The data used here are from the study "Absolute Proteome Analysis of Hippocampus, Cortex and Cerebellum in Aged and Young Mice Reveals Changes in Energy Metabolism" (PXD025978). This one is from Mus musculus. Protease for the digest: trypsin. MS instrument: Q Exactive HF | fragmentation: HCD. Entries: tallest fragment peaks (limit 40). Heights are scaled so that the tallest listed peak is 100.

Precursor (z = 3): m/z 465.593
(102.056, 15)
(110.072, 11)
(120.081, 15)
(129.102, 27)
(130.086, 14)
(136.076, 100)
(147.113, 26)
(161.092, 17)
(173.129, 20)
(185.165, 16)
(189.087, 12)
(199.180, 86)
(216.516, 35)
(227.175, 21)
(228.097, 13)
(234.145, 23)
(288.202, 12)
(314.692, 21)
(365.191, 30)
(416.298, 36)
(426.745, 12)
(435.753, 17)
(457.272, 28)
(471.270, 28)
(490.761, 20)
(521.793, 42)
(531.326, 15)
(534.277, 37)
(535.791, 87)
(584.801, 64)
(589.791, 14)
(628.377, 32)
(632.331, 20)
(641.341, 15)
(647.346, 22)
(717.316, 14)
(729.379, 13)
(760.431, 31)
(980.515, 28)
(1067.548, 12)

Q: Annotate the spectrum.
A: [(147.113, "y(1)"), (234.145, "y(2)"), (647.346, "y(5)"), (760.431, "y(6)"), (980.515, "y(8)"), (490.761, "y(8) 2+"), (1067.548, "y(9)"), (534.277, "y(9) 2+"), (584.801, "y(10) 2+"), (641.341, "y(11) 2+"), (227.175, "b(2)"), (129.102, "y(1)-H2O"), (130.086, "y(1)-NH3"), (199.180, "a(2)"), (161.092, "int. TS-CO"), (189.087, "int. TS"), (102.056, "Imm-E"), (136.076, "Imm-Y")]

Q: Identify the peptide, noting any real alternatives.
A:
1. LLTSGYLQRESK (0.99)

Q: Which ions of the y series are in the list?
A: y1, y2, y5, y6, y8, y9, y10 and y11.

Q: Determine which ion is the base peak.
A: m/z 136.076 is assigned as Imm-Y, that is, the immonium ion of tyrosine.

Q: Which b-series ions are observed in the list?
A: b2.